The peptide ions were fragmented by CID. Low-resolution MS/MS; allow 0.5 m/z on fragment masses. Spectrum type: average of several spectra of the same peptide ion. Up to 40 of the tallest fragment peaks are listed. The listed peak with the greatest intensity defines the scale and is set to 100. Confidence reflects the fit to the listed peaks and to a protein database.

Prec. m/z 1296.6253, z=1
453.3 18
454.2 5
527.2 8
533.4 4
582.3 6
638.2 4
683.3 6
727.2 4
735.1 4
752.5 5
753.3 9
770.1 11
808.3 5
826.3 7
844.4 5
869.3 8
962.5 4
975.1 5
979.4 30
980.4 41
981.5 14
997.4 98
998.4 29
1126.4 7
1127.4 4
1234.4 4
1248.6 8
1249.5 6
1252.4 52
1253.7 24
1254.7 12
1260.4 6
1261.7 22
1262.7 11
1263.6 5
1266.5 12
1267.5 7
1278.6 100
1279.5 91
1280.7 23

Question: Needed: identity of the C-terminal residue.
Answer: R (arginine).

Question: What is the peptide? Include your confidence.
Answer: AVEQVSTEMFR
Posterior probability: 99%

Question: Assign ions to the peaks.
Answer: y3 = 453.3, y3 iso1 = 454.2, b5 = 527.2, y6-NH3 = 753.3, b8-H2O = 826.3, y7 = 869.3, y8-H2O = 979.4, y8-NH3 = 980.4, y8-NH3 iso1 = 981.5, y8 = 997.4, y8 iso1 = 998.4, y9 = 1126.4, y9 iso1 = 1127.4, p-H2O = 1278.6

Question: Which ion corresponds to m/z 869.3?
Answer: m/z 869.3 is y7: the last 7 residues (VSTEMFR), charge 1+.

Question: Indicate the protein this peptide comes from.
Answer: Aconitate hydratase A (acnA, P25516), residues 597 to 607.

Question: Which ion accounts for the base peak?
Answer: At m/z 1278.6 the ion is p-H2O, which denotes the whole peptide after loss of water.